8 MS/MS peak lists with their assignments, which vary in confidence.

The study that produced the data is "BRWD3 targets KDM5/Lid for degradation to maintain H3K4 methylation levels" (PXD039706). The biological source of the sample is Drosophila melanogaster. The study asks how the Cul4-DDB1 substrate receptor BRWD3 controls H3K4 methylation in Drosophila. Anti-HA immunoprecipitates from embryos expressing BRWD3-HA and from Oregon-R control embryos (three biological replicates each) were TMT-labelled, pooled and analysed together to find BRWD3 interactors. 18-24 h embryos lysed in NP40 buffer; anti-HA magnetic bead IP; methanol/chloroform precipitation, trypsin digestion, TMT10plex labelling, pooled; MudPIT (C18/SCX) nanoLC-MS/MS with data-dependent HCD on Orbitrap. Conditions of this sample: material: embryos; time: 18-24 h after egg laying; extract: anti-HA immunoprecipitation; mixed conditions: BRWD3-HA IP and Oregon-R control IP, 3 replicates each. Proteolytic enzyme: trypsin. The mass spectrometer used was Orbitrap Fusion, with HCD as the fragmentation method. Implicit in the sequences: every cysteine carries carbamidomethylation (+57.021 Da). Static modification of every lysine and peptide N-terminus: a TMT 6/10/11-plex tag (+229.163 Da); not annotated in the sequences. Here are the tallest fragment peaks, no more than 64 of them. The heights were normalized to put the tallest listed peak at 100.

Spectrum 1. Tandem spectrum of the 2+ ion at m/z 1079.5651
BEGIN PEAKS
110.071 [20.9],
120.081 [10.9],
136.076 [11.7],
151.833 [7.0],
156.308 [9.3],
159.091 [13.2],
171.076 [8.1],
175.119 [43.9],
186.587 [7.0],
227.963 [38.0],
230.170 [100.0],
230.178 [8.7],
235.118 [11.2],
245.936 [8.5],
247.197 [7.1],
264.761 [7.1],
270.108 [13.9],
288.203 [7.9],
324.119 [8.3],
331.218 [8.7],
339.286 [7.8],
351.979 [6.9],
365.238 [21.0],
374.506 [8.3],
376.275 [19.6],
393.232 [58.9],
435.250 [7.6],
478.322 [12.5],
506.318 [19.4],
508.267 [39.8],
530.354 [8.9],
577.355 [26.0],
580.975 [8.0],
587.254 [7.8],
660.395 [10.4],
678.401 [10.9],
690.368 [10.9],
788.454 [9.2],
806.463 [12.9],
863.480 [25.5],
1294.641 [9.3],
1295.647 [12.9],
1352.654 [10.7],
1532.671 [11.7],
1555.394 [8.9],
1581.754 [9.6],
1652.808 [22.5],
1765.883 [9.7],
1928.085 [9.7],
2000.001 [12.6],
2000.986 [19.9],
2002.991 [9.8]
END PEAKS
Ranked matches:
1) YIATQGPLASTTTDFWR with an M+1 precursor: 99%
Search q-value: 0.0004; Protein: Tyrosine-protein phosphatase (Ptpmeg, Q9W0R3); Protein's organism: Drosophila melanogaster
Fragment annotation: {"120.08": "immonium F", "136.08": "immonium Y", "159.09": "immonium W", "175.12": "y1+", "230.17": "whole tag", "365.24": "a1+", "393.23": "b1+", "478.32": "a2+", "506.32": "b2+", "508.27": "y3+", "577.36": "b3+", "660.40": "b4-H2O+", "678.40": "b4+", "788.45": "b5-H2O+", "806.46": "b5+", "863.48": "b6+", "1294.64": "y11+", "1295.65": "y11+ isotope"}

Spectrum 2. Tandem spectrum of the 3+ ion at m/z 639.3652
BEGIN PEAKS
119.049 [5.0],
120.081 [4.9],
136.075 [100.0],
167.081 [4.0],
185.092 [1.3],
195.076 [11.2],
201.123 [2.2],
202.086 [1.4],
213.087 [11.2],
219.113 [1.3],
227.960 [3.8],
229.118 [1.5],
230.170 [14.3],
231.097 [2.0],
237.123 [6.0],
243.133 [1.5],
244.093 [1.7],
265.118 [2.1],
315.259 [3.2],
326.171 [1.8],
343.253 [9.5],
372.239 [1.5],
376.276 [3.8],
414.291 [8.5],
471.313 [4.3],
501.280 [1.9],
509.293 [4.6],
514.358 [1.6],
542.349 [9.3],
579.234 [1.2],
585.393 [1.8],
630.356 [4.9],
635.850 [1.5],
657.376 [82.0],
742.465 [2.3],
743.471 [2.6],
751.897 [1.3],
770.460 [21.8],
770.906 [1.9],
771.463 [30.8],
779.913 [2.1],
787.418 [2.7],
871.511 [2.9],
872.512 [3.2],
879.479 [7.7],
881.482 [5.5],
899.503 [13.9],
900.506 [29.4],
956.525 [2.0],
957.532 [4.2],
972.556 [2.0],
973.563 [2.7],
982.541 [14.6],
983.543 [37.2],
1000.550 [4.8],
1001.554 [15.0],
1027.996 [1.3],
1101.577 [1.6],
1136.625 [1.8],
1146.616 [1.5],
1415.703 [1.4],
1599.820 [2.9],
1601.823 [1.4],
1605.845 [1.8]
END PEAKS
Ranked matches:
1) LAGADIETYLLEK + a sodium ion in place of a proton (+21.982 Da) (site open): 90%
Fragment annotation: {"136.08": "immonium Y", "201.12": "int(DI-CO)", "213.09": "int(ET-H2O)", "229.12": "int(DI)", "230.17": "whole tag", "231.10": "int(ET)", "237.12": "int(TY-CO)", "243.13": "int(IE)", "244.09": "int(GAD)", "265.12": "int(TY)", "315.26": "a1+", "343.25": "b1+", "376.28": "y1+", "414.29": "b2+", "471.31": "b3+", "509.29": "y6++", "514.36": "a4+", "542.35": "b4+", "630.36": "y8++", "657.38": "b5+", "742.47": "a6+", "751.90": "y11++", "770.46": "b6+", "787.42": "y12++", "871.51": "a7+", "872.51": "a7+ isotope", "899.50": "b7+", "972.56": "a8+", "982.54": "b8-H2O+", "1000.55": "b8+", "1146.62": "y7+"}

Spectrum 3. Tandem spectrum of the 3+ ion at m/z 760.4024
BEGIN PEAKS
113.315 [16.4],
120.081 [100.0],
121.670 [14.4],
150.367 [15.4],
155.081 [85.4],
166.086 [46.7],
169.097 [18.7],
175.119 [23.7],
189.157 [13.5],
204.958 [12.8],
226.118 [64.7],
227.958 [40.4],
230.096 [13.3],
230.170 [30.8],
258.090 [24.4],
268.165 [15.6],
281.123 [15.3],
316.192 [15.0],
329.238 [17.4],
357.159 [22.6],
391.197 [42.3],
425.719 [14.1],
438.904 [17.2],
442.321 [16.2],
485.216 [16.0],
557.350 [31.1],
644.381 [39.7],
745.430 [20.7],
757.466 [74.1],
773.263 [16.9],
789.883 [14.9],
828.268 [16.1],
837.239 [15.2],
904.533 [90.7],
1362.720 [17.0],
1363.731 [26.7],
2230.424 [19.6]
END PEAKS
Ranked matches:
1) VLDSLFPCVQGGTTAIPGAF: 90%
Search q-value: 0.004; Cleavage: one end was not made by the enzyme
Fragment annotation: {"120.08": "immonium F", "155.08": "int(PG)", "166.09": "y1+", "226.12": "int(PGA)", "230.10": "int(PC-CO)", "230.17": "whole tag", "258.09": "int(PC)", "268.17": "int(IPG)", "329.24": "b1+", "357.16": "int(PCV)", "391.20": "y4+", "442.32": "b2+", "485.22": "int(PCVQ)", "557.35": "b3+", "644.38": "b4+", "757.47": "b5+", "904.53": "b6+"}

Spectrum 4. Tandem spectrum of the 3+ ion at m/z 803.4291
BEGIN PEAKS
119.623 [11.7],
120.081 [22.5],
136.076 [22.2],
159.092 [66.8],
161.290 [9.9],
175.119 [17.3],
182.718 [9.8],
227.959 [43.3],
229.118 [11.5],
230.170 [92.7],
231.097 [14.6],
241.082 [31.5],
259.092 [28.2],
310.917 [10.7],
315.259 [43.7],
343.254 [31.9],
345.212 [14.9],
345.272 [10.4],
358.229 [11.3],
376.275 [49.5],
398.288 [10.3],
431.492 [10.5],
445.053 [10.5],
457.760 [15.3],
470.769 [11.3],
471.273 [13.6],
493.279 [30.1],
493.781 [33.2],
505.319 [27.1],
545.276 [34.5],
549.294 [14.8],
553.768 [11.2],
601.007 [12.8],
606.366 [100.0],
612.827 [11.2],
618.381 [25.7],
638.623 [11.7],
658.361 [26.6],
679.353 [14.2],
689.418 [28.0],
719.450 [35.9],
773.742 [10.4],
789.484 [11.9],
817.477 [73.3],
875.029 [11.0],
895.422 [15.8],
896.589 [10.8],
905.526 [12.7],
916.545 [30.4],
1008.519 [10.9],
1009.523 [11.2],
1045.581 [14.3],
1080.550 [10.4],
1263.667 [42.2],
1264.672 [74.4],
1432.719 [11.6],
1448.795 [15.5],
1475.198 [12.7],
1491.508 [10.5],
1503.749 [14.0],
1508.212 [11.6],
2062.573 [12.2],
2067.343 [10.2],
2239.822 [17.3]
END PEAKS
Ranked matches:
1) QFLAQVEEEEAWITEK: 99%
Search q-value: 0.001; Protein: Spectrin alpha chain (alpha-Spec, P13395); Protein's organism: Drosophila melanogaster; Cleavage: one end was not made by the enzyme
Fragment annotation: {"120.08": "immonium F", "159.09": "immonium W", "230.17": "whole tag", "358.23": "b1+", "376.28": "y1+", "505.32": "y2+", "606.37": "y3+", "618.38": "b3+", "689.42": "b4+", "719.45": "y4+", "789.48": "a5+", "817.48": "b5+", "905.53": "y5+", "916.55": "b6+", "1045.58": "b7+", "1432.72": "b10+", "1503.75": "b11+"}

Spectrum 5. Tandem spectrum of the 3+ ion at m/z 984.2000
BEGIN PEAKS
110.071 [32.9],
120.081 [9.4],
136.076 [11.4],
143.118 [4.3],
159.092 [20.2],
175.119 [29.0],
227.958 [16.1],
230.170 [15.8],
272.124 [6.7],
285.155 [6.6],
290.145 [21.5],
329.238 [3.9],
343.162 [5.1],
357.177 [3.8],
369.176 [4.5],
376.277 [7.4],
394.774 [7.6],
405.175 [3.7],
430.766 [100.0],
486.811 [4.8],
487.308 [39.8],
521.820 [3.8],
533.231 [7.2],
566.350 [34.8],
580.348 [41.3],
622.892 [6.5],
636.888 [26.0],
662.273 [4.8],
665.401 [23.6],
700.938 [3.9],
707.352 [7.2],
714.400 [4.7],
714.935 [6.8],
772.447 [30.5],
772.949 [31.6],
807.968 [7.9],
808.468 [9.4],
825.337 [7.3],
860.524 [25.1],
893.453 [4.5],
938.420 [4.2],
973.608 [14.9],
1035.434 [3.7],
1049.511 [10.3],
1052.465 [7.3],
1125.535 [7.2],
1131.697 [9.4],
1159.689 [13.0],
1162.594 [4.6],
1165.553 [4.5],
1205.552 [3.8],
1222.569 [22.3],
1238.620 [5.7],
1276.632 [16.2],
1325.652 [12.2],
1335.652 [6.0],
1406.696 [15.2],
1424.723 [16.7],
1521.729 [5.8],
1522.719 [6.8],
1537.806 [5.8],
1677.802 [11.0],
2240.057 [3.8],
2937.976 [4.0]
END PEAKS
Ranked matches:
1) KGTDLWLGVDALGLNIYEQDDR with an M+1 precursor: 99%
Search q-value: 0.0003
Fragment annotation: {"136.08": "immonium Y", "159.09": "immonium W", "175.12": "y1+", "230.17": "whole tag", "272.12": "int(GVD)", "285.16": "int(GLN)", "290.15": "y2+", "343.16": "int(GVDA)", "357.18": "int(DALG)", "405.18": "y3+", "430.77": "b4++", "487.31": "b5++", "533.23": "y4+", "580.35": "b6++", "636.89": "b7++", "662.27": "y5+", "665.40": "b8++", "714.94": "b9++", "772.45": "b10++", "772.95": "b10++ isotope", "807.97": "b11++", "808.47": "b11++ isotope", "825.34": "y6+", "860.52": "b4+", "938.42": "y7+", "973.61": "b5+", "1035.43": "y8-NH3+", "1052.47": "y8+", "1131.70": "a6+", "1159.69": "b6+", "1165.55": "y9+", "1205.55": "y10-NH3+", "1222.57": "y10+", "1335.65": "y11+", "1406.70": "y12+", "1521.73": "y13+", "1522.72": "y13+ isotope", "1677.80": "y15+"}

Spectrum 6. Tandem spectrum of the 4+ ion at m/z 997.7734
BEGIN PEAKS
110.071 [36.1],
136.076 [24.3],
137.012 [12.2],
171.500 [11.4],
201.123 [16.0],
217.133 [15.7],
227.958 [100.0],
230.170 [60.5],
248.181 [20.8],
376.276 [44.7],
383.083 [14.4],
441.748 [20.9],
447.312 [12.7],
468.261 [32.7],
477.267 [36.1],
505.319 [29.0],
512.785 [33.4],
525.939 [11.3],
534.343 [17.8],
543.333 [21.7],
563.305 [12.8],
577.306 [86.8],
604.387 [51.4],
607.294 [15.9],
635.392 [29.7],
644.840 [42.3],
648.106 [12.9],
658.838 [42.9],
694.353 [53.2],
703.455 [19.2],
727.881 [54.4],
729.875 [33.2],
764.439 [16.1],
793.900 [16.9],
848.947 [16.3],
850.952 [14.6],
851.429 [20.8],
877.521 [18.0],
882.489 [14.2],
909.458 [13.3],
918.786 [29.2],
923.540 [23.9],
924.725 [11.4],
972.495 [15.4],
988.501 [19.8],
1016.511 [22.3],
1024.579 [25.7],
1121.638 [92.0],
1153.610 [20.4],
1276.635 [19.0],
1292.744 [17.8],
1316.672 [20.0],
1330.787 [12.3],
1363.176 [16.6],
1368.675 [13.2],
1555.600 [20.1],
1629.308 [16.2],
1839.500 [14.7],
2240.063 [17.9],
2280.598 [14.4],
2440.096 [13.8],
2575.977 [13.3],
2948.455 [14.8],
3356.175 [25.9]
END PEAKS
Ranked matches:
1) DFDKEFVDLEWTRPEADGGSPITGYVVEK with an M+1 precursor: 90%
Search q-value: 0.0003; Protein: Bent, isoform F (bt, D1YSG0); Protein's organism: Drosophila melanogaster
Fragment annotation: {"136.08": "immonium Y", "230.17": "whole tag", "376.28": "y1+", "505.32": "y2+", "604.39": "y3+", "607.29": "b3+", "703.46": "y4+", "727.88": "b8++", "848.95": "b10++", "851.43": "b17+++", "923.54": "y6+", "988.50": "b22+++", "1024.58": "y7+", "1276.64": "b17++", "1368.68": "b20-NH3++"}

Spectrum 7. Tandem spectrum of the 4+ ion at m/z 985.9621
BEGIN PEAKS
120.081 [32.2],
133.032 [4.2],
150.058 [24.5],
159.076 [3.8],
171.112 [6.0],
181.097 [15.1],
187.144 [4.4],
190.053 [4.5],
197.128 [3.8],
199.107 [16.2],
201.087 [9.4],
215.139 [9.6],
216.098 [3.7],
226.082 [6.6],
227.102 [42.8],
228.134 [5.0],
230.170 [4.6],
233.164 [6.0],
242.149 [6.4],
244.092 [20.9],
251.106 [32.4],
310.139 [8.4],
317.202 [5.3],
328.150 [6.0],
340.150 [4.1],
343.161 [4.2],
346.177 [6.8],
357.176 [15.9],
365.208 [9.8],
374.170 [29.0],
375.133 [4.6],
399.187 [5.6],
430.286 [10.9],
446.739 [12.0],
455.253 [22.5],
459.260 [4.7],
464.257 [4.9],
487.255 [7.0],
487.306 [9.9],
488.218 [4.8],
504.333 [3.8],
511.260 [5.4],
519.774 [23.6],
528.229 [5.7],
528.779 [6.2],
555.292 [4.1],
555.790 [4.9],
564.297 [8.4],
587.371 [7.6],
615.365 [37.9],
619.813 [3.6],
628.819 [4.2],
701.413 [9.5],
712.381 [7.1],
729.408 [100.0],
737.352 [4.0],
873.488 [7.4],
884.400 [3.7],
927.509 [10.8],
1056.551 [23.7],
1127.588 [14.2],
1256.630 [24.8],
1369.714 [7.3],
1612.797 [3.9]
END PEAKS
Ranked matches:
1) SLGQNPTEAELQDMINEVDADGNGTIDFPEFLTM: 90%
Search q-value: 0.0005; Cleavage: one end was not made by the enzyme
Fragment annotation: {"120.08": "immonium F", "150.06": "y1+", "159.08": "int(GT)", "171.11": "int(LG)", "181.10": "int(PT-H2O)", "187.14": "int(TI-CO)", "197.13": "int(TI-H2O)", "199.11": "int(PT)", "201.09": "int(EA)", "215.14": "int(TI)", "216.10": "int(QD-CO)", "227.10": "int(PE)", "228.13": "int(IN)", "230.17": "whole tag", "242.15": "int(LQ)", "244.09": "int(QD)", "251.11": "y2+", "310.14": "int(PTE-H2O)", "317.20": "b1+", "328.15": "int(PTE)", "343.16": "int(NEV)", "346.18": "y3-H2O+", "357.18": "int(LQD)", "374.17": "int(FPE)", "375.13": "int(QDM)", "399.19": "int(PTEA)", "430.29": "b2+", "487.26": "int(PEFL)", "487.31": "b3+", "488.22": "int(LQDM)", "511.26": "y4+", "528.23": "int(PTEAE)", "587.37": "a4+", "615.37": "b4+", "701.41": "a5+", "712.38": "b5-NH3+", "729.41": "b5+", "737.35": "y6+", "927.51": "b7+", "1056.55": "b8+", "1127.59": "b9+", "1256.63": "b10+", "1369.71": "b11+", "1612.80": "b13+"}

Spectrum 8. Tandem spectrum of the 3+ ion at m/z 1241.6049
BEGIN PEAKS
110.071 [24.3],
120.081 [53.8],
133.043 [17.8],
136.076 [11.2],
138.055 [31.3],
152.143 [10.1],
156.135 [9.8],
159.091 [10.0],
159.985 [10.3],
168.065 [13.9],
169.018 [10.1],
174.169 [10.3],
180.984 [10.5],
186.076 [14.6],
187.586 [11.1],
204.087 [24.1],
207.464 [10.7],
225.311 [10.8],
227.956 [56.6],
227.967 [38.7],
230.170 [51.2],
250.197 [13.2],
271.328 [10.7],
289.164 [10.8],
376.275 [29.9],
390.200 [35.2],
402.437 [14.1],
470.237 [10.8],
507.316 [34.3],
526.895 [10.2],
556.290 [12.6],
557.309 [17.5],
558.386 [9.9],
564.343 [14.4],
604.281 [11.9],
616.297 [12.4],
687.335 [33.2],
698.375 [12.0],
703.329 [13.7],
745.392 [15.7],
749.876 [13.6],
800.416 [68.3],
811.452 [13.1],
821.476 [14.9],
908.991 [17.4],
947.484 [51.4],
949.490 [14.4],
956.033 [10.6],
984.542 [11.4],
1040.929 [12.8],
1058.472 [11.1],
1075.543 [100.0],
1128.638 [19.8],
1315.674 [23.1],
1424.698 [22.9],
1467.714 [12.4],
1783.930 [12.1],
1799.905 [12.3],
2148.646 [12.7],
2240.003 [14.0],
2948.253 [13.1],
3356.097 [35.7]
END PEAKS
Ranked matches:
1) CPEALFQPSFLGM[Oxidation]ESCGIHETVYNSIMK with an M+3 precursor: 70%
2) CPEALFQP[Oxidation]SFLGMESCGIHETVYNSIMK with an M+3 precursor: 10%
3) CPEALFQPSFLGMESCGIH[Oxidation]ETVYNSIMK with an M+3 precursor: 5%
Same sequence; the site is what is uncertain.
Protein: Actin, indirect flight muscle (Act88F, P83967); Protein's organism: Drosophila melanogaster
Fragment annotation, taking the likeliest candidate: {"110.07": "immonium H", "120.08": "immonium F", "133.04": "immonium C(cam)", "136.08": "immonium Y", "230.17": "whole tag", "376.28": "y1+", "390.20": "b1+", "507.32": "y2+", "616.30": "b3+", "687.34": "b4+", "800.42": "b5+", "821.48": "y5+", "947.48": "b6+", "984.54": "y6+", "1075.54": "b7+"}